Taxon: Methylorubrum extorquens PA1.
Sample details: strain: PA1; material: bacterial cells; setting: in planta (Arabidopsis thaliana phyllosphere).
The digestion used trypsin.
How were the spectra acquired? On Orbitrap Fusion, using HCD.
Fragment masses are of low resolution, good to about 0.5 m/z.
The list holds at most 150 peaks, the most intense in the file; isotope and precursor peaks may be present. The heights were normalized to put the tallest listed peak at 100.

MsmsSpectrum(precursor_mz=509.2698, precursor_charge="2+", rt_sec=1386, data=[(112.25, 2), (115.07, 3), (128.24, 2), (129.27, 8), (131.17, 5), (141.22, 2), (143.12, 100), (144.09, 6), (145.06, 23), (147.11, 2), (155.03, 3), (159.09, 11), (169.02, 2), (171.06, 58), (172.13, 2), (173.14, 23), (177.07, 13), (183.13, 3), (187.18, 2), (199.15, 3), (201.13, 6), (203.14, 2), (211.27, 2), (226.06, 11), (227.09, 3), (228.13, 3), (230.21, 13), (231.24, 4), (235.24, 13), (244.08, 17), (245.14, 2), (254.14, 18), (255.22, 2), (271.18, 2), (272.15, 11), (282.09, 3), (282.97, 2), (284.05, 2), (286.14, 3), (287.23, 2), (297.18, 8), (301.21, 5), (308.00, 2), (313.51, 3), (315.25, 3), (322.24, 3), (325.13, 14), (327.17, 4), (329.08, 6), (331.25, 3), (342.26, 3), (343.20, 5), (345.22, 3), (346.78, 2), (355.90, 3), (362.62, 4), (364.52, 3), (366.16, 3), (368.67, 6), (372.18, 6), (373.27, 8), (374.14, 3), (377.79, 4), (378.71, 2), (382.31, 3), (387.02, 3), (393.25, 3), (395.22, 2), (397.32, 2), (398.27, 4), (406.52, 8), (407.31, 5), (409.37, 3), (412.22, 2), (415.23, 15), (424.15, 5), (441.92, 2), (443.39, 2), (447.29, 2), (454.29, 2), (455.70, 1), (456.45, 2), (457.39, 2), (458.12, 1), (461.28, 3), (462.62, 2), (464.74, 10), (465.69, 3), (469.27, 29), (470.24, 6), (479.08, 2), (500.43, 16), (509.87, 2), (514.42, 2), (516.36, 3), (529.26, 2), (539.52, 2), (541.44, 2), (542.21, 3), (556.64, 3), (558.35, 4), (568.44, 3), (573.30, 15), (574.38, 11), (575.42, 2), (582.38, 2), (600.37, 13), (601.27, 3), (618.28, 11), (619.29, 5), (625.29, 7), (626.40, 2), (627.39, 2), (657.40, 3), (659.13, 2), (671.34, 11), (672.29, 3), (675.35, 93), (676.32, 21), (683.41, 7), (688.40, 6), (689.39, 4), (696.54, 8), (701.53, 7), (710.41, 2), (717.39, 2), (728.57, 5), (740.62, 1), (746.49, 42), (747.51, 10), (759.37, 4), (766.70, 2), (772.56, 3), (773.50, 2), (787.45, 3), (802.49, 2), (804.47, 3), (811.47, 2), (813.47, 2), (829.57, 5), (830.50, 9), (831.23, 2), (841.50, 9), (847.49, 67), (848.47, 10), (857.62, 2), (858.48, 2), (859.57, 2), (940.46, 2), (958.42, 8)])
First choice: AVTAGGRDLTG
Confidence: 99%
Molecular formula: C41H72N14O16; Precursor mass error: -0.0 ppm; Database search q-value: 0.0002
Interpreted peaks: a2 (143.12), y2-H2O (159.09), b2 (171.06), y2 (177.07), a3 (244.08), b3-H2O (254.14), b3 (272.15), a4 (315.25), b4-H2O (325.13), b4 (343.20), y9-H2O++ (415.23), y10-H2O++ (464.74), prec-H2O++ (500.43), y6-H2O (600.37), y6 (618.28), y6 13C (619.29), y7 (675.35), y7 13C (676.32), b8-H2O (710.41), y8 (746.49), y8 13C (747.51), b9 (841.50), y9 (847.49), y9 13C (848.47)